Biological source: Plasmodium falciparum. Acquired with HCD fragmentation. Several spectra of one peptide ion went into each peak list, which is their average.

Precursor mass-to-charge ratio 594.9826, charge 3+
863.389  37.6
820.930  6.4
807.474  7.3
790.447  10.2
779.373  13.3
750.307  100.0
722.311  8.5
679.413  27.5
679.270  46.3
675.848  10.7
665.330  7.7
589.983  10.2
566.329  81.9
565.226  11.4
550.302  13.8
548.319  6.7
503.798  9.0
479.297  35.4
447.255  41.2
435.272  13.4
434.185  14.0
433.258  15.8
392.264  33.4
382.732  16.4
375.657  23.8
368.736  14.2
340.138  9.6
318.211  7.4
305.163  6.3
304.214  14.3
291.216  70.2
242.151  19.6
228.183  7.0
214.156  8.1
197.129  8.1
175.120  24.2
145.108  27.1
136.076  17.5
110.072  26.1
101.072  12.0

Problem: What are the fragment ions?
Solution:
mz,ion
291.22,y1
392.26,y2
479.30,y3
566.33,y4
679.41,y5
807.47,y6
434.19,b2
565.23,b3
679.27,b4
750.31,b5
863.39,b6
548.32,y4-H2O
790.45,y6-NH3
722.31,a5
214.16,internal-LQ-CO
242.15,internal-LQ
101.07,Imm-Q
145.11,cleaved tag

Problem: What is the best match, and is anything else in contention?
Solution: [iTRAQ4plex]-EC[Carbamidomethyl]MNALLQISSTK[iTRAQ4plex], high, 99%

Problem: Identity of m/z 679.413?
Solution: The annotation at m/z 679.413 is y5, which stands for the last 5 residues (ISSTK), charge 1+.

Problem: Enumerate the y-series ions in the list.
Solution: y1, y2, y3, y4, y5 and y6.

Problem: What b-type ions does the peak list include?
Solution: b2, b3, b4, b5 and b6.